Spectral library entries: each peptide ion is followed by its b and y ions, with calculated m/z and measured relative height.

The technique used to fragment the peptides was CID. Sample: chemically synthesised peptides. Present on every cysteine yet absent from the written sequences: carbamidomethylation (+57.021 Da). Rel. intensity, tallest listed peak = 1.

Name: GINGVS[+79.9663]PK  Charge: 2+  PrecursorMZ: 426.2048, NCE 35
147.113(0.090) y1
171.113(0.300) b2
244.166(0.150) y2
255.620(0.030) y4++
284.131(0.030) y5++
285.156(0.120) b3
341.152(0.260) y6++
342.177(0.050) b4
397.694(0.270) y7++
411.164(0.540) y3
441.246(0.130) b5
510.232(0.110) y4
567.254(0.300) y5
608.244(0.120) b6
681.297(1.000) y6
705.297(0.100) b7

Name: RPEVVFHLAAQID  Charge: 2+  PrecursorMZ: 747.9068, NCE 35
254.161(0.010) b2
375.187(0.010) y3
384.206(0.030) y7++
433.238(0.060) b7++
446.225(0.010) y4
482.272(0.010) b4
489.780(0.090) b8++
517.262(0.020) y5
525.298(0.180) b9++
560.817(0.210) b10++
581.341(0.040) b5
624.846(1.000) b11++
630.346(0.020) y6
681.388(0.590) b12++
728.409(0.050) b6
767.405(0.030) y7
865.468(0.090) b7
914.473(0.020) y8
978.552(0.100) b8
1049.589(0.090) b9
1120.626(0.090) b10
1241.652(0.020) y11

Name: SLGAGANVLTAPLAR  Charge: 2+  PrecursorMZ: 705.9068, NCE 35
246.156(0.020) y2
258.145(0.020) b3
329.182(0.030) b4
386.203(0.020) b5
456.293(1.000) y4
457.241(0.100) b6
527.330(0.460) y5
571.283(0.030) b7
577.338(0.050) y12++
605.849(0.290) y13++
628.378(0.540) y6
662.391(0.010) y14++
670.352(0.300) b8
741.462(0.880) y7
783.436(0.150) b9
840.530(0.210) y8
884.484(0.180) b10
954.573(0.330) y9
955.521(0.390) b11
1025.610(0.090) y10
1082.632(0.220) y11
1165.658(0.020) b13
1210.690(0.040) y13
1236.695(0.050) b14

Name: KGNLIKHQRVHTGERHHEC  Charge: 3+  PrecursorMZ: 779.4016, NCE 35
300.167(0.020) b3
396.248(0.070) b7++
413.251(0.040) b4
445.150(0.080) y3
526.335(0.110) b5
538.328(0.040) b9++
582.209(0.140) y4
587.862(0.060) b10++
631.278(0.030) y10++
654.430(0.190) b6
656.391(0.110) b11++
706.915(0.050) b12++
709.329(0.130) y11++
735.426(0.030) b13++
738.310(0.190) y5
773.358(0.120) y12++
791.489(0.090) b7
799.947(0.070) b14++
841.887(1.000) y13++
867.353(0.020) y6
877.998(0.130) b15++
905.935(0.940) y14++
919.547(0.020) b8
924.374(0.110) y7
946.527(0.120) b16++
962.477(0.590) y15++
1015.057(0.120) b17++
1019.019(0.180) y16++
1025.422(0.120) y8
1075.648(0.060) b9
1079.578(0.050) b18++
1104.551(0.320) y18++
1162.481(0.050) y9
1174.717(0.020) b10
1261.549(0.050) y10

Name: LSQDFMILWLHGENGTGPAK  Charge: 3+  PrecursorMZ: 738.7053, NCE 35
329.182(0.020) b3
444.209(0.060) b4
473.272(0.020) y5
484.233(0.110) y10++
530.293(0.020) y6
540.775(0.100) y11++
591.277(0.090) b5
633.815(0.350) y12++
644.336(0.070) y7
690.357(0.480) y13++
692.858(0.090) b11++
721.368(0.150) b12++
722.318(0.100) b6
746.899(0.160) y14++
773.379(0.010) y8
785.890(0.030) b13++
812.419(0.580) y15++
830.400(0.100) y9
835.402(0.050) b7
842.911(0.030) b14++
871.422(0.020) b15++
885.953(0.470) y16++
921.946(0.050) b16++
943.467(0.890) y17++
948.486(0.110) b8
950.457(0.050) b17++
967.459(0.080) y10
998.983(0.140) b18++
1007.496(1.000) y18++
1034.501(0.060) b19++
1051.012(0.600) y19++
1080.543(0.030) y11
1134.565(0.030) b9
1266.623(0.020) y12

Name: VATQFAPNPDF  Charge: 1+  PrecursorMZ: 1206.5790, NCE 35
378.166(0.130) y3
589.262(1.000) y5
618.325(0.160) b6
660.299(0.360) y6
807.367(0.130) y7
829.420(0.220) b8
935.426(0.110) y8
1036.473(0.150) y9
1041.500(0.380) b10
1107.510(0.050) y10